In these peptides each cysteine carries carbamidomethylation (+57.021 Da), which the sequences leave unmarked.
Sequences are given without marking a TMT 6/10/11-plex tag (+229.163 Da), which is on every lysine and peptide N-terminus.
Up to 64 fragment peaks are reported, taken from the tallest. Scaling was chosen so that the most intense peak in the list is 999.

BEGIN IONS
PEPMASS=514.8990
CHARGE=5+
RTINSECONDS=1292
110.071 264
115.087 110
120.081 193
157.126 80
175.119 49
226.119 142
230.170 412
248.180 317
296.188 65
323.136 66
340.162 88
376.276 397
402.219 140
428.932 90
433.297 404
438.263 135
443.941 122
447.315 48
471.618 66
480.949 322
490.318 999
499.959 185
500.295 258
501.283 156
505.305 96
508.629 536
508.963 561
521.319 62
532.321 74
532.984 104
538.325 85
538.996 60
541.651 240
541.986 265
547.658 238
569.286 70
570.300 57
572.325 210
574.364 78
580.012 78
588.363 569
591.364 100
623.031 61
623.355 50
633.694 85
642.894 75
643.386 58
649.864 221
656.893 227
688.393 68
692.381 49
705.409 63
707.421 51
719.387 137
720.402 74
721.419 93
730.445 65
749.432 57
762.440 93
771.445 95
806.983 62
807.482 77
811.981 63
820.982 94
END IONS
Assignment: GDVAFVKHQTVPQNTGGK - confident, 99%
Modifications: only the fixed ones
Molecular formula: C106[13C]12H191N28[15N]3O32
Error: +0.0 ppm
Bonds covered: 15 of 17
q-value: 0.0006
Source protein: Serotransferrin (TF, P02787)
Protein positions: 547-564
Protein's organism: Homo sapiens
Order not shown by the fragments: G1-D2, V6-K7
Peak annotations:
mz,ion
376.276,y1
433.297,y2
490.318,y3
591.364,y4
296.188,y4^2
705.409,y5
402.219,b2
501.283,b3
572.325,b4
719.387,b5
588.363,b7^2
656.893,b8^2
438.263,b8^3
480.949,b9^3
771.445,b10^2
820.982,b11^2
547.658,b11^3
580.012,b12^3
762.440,b10-H2O^2
811.981,b11-H2O^2
226.119,PQ internal
340.162,PQN internal
110.071,Imm-H
120.081,Imm-F
230.170,intact tag

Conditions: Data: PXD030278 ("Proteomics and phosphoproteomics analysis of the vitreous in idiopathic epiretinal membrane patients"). The sample was prepared from Homo sapiens. Sample conditions: material: vitreous humor. For digestion, trypsin was used. For these measurements the instrument was Orbitrap Exploris 480 and fragmentation was done by HCD.